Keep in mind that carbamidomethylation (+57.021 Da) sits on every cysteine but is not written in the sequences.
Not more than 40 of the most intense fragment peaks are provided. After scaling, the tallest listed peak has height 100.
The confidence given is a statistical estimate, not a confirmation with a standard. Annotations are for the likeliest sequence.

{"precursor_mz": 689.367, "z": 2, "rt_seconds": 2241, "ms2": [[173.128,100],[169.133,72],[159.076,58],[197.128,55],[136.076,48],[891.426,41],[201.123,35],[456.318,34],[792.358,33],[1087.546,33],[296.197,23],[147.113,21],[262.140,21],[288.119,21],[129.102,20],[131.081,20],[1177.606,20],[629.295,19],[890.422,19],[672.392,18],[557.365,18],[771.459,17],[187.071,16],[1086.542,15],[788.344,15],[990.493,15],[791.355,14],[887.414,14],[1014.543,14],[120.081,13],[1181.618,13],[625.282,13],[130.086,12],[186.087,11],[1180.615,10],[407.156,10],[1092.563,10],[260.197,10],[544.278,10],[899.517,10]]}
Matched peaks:
ion	m/z
y1	147.113
y2	260.197
y4	456.318
y5	557.365
y6	672.392
y7	771.459
y8	899.517
y9	1014.543
y10	1177.606
b2	201.123
y1-H2O	129.102
y1-NH3	130.086
a2	173.128
YDQ internal	407.156
imm(Y)	136.076
Possible peptides:
- TVYDQVDTPVIK (confidence 0.99)
Chemical formula: C62H100N14O21 | Theoretical neutral mass: 1376.7187 Da | Intensity explained: 40% | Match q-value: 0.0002 | Neutral mass: 1376.719 Da

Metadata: The digestion used trypsin. Instrument = Orbitrap Fusion; fragmentation = HCD.